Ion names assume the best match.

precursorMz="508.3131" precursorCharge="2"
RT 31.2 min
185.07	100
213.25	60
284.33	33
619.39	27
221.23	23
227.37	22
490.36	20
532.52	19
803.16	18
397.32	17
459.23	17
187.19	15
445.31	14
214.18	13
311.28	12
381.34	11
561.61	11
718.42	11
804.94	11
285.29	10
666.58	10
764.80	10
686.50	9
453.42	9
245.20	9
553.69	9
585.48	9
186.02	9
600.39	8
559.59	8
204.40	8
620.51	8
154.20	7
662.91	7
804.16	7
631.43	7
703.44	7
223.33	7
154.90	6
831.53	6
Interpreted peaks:
- a2, 185.07
- b2, 213.25
- b3, 284.33
- y6, 619.39
- b4, 397.32
- y2-NH3, 187.19
- y4, 445.31
- y6 M+1, 620.51
Proposed sequence: IVAISSIQGK, confident
Explained intensity: 44%
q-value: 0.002
Source protein: Dehydrogenase/reductase SDR family member 7B (Dhrs7b, Q99J47)
Protein positions: 187-196
Organism: Mus musculus
Neutral mass: 1014.612 Da
Peptide ends: one end was not made by the enzyme

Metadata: Source species: Mus musculus. The protein sample was treated with trypsin for digestion. Spectra were acquired by CID fragmentation; the instrument was LTQ Orbitrap Elite. MS2 resolution: low (0.5 m/z tolerance).